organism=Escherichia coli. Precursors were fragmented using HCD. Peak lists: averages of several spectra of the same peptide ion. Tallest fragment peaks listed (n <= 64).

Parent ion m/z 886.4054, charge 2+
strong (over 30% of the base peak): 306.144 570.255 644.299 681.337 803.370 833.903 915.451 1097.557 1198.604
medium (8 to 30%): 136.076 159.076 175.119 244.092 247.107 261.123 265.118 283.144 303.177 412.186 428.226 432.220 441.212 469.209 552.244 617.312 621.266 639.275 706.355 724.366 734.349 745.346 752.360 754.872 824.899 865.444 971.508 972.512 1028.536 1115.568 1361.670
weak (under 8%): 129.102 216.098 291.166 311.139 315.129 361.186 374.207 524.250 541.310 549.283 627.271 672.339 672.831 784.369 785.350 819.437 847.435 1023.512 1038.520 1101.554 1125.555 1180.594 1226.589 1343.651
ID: NEANNQEPF(deam)WLHSGK
Assignment confidence: good
Other contenders: none
Modified residues: deamidation on F9 | Molecular formula: C78H110N22O26 | Calculated monoisotopic mass: 1770.7962 Da | Share of listed intensity explained: 7% | Cleavages seen: 8 of 14 | Protein: Inorganic triphosphatase (ygiF, P30871) | Position in protein: 418-432 | Order not fixed by the main ion series: N1-E2, N5-Q6, P8-W10, S13-K15
Marked peaks: y8 = 972.512; b2 = 244.092; y4 = 428.226; y11 = 1343.651; y3 = 291.166; b3 = 315.129; y11²⁺ = 672.339; y5 = 541.310; y9 = 1101.554; a2 = 216.098; y1-H2O = 129.102; y11²⁺+i = 672.831